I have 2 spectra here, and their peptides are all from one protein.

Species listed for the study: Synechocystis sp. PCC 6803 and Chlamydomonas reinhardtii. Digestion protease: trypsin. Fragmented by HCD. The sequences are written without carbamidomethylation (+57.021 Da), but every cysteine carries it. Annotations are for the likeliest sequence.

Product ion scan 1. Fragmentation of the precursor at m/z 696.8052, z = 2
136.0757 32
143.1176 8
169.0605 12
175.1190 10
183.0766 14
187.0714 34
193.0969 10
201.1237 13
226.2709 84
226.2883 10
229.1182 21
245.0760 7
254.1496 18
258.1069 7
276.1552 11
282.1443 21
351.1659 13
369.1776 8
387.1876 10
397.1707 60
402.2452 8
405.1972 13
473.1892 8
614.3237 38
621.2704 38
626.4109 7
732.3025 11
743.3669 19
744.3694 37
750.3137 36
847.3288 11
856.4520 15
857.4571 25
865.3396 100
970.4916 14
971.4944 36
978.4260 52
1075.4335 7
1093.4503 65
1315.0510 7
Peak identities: 276.16 -> y2, 405.20 -> y3, 621.27 -> y5, 750.31 -> y6, 865.34 -> y7, 978.43 -> y8, 1093.45 -> y9, 187.07 -> b2, 387.19 -> y3-H2O, 732.30 -> y6-H2O, 847.33 -> y7-H2O, 1075.43 -> y9-H2O, 169.06 -> b2-H2O, 282.14 -> b3-H2O, 397.17 -> b4-H2O, 201.12 -> internal LD-CO, 229.12 -> internal LD, 245.08 -> internal DE, 473.19 -> internal DLDE
Possible peptides:
- EGLDLDESEEEK | 0.99

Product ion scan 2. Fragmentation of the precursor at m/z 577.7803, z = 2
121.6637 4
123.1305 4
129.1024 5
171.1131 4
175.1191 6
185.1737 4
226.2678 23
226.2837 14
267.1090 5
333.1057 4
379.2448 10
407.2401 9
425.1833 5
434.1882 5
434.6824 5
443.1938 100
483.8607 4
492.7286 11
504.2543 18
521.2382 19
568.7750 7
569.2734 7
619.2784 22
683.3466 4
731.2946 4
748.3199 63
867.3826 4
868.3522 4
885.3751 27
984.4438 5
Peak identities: 175.12 -> y1, 504.25 -> y4, 619.28 -> y5, 748.32 -> y6, 885.38 -> y7, 443.19 -> y7^2, 984.44 -> y8, 492.73 -> y8^2, 521.24 -> y9^2, 171.11 -> b2, 407.24 -> b4, 731.29 -> y6-NH3, 868.35 -> y7-NH3, 434.19 -> y7-H2O^2, 434.68 -> y7-NH3^2, 379.24 -> a4, 568.78 -> precursor-H2O^2, 569.27 -> precursor-NH3^2, 267.11 -> internal HE
Possible peptides:
- LGVHEDSQNR | 0.99

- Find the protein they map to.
  Histidine kinase/HSP90-like ATPase domain-containing protein (CHLRE_09g386750v5, A8J1U1, Chlamydomonas reinhardtii).

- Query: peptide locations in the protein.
  LGVHEDSQNR (420-429), EGLDLDESEEEK (520-531).

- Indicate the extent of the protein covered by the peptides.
  The peptides include 22 of the 705 residues of the protein (3%).